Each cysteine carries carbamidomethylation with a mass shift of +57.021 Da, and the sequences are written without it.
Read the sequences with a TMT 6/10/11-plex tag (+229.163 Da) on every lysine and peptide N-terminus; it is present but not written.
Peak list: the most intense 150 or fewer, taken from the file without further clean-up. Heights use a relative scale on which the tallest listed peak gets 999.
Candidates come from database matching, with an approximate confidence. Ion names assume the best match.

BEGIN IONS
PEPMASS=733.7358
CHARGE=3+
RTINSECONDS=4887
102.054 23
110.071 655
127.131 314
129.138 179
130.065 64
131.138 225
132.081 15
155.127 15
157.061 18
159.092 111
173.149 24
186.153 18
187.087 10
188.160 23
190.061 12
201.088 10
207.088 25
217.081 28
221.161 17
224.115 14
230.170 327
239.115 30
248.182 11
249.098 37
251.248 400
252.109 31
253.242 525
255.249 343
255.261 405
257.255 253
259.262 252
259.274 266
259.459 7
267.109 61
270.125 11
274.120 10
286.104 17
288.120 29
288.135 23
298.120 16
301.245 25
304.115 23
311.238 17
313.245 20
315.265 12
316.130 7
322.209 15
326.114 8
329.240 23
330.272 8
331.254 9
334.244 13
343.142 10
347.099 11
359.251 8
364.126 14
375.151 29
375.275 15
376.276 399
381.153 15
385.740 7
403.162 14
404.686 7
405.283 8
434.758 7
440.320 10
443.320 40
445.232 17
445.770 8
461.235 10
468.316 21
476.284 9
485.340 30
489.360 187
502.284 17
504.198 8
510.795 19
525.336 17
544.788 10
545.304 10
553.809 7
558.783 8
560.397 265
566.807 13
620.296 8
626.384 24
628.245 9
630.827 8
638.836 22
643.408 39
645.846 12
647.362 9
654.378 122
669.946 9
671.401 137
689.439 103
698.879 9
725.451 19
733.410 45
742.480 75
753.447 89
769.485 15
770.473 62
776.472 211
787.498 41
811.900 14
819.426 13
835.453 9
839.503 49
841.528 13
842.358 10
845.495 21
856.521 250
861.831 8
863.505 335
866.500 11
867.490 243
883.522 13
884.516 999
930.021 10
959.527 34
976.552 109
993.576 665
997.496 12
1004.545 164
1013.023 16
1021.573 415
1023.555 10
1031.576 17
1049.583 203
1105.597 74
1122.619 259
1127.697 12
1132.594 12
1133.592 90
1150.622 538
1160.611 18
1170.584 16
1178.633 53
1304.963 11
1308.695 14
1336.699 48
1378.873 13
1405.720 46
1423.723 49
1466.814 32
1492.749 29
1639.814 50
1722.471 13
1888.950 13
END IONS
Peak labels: y1 376.276; y2 489.360; y3 560.397; y4 689.439; y5 776.472; y6 863.505; y7 1049.583; y8 1178.633; b1 329.240; b2 485.340; b4 671.401; b5 770.473; b5++ 385.740; b6 884.516; b7 1021.573; b8 1150.622; b9 1336.699; b10 1423.723; b12 1639.814; y1-NH3 359.251; y6-H2O 845.495; y7-H2O 1031.576; y8-H2O 1160.611; b2-NH3 468.316; b3-NH3 525.336; b4-NH3 654.378; b5-NH3 753.447; b6-H2O 866.500; b6-NH3 867.490; b7-NH3 1004.545; b7-H2O++ 502.284; b8-NH3 1133.592; b8-H2O++ 566.807; b10-H2O 1405.720; b11-H2O 1492.749; b12-NH3++ 811.900; a1 301.245; a4 643.408; a5 742.480; a6 856.521; a7 993.576; a8 1122.619; a9 1308.695; internal EA 201.088; internal SE 217.081; internal NH-CO 224.115; internal HE-CO 239.115; internal HE-H2O 249.098; internal NH 252.109; internal HE 267.109; internal WS 274.120; internal SSE-H2O 286.104; internal SEA 288.120; internal EW-CO 288.135; internal EW-H2O 298.120; internal SSE 304.115; internal EW 316.130; internal SSEA 375.151; internal NHE 381.153; internal EWS 403.162; imm E 102.054; imm H 110.071; imm W 159.092; intact tag 230.170; tag reporter 127.131; tag reporter 129.138; tag reporter 131.138
Sequence: VRGEVNHEWSSEAIK - 99%
PTMs: only the fixed ones
Molecular formula: C91[13C]8H157N25[15N]2O29
Matched intensity: 69%
Cleavages seen: 13 of 14
Neutral mass: 2198.186 Da

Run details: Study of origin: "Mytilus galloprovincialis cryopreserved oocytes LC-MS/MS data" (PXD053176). The biological material was derived from Mytilus galloprovincialis. Protein extraction, acetone precipitation, TCEP reduction, iodoacetamide alkylation, trypsin digestion, TMT10plex labelling, multiplexing and pre-fractionation into 8 fractions; LC-ESI-MS/MS on an LTQ Orbitrap Elite. Conditions of this sample: material: oocytes; multiplexed conditions: seawater control, DMSO 1.5 M, ethylene glycol 1.5 M, each cryoprotectant with flash freezing or monitored slow freezing; fraction: 4. The enzyme used for digestion was trypsin. The data come from LTQ Orbitrap Elite.